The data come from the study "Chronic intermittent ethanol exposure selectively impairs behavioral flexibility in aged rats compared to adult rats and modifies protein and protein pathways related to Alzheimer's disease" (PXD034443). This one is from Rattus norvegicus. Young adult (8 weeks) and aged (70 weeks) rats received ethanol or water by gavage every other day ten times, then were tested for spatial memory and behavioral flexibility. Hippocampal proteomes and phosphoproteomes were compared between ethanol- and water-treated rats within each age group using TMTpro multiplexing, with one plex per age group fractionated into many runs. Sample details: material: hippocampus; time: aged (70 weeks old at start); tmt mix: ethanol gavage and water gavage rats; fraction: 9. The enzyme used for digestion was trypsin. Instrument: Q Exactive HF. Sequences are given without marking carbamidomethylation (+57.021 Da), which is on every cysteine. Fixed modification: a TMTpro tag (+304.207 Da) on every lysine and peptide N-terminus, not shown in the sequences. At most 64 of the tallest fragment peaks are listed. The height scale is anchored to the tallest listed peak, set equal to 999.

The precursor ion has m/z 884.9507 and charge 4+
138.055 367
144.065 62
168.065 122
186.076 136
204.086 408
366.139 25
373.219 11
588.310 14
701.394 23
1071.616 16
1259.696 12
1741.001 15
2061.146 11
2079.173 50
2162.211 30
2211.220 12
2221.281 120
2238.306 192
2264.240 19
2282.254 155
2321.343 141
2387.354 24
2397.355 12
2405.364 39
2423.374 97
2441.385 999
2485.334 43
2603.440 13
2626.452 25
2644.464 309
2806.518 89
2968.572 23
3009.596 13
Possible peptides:
#1 GKAN[+1298.4760]STGTLVITNPTR, 90%
Modifications: an N-glycan of composition HexNAc4Hex3 on N4
Formula: C134[13C]14H252N28[15N]4O65
Calculated monoisotopic mass: 3535.7748 Da
Mass error: -0.3 ppm
Share of listed intensity explained: 77%
Source protein: Contactin-1 (Cntn1, Q63198)
Location: 491-506
Taxon: Rattus norvegicus
Peak labels:
138.055 367 oxonium HexNAc fragment
144.065 62 oxonium HexNAc fragment
168.065 122 oxonium HexNAc-2H2O
186.076 136 oxonium HexNAc-H2O
204.086 408 oxonium HexNAc
366.139 25 oxonium HexHexNAc
373.219 11 y_3
588.310 14 y_5
701.394 23 y_6
1071.616 16 y_10
1259.696 12 y_12
1741.001 15 ?
2061.146 11 ?
2079.173 50 ?
2162.211 30 ?
2211.220 12 ?
2221.281 120 ?
2238.306 192 Y0
2264.240 19 ?
2282.254 155 ?
2321.343 141 ?
2387.354 24 ?
2397.355 12 ?
2405.364 39 ?
2423.374 97 ?
2441.385 999 Y1
2485.334 43 ?
2603.440 13 ?
2626.452 25 ?
2644.464 309 Y2
2806.518 89 Y3
2968.572 23 Y4
3009.596 13 ?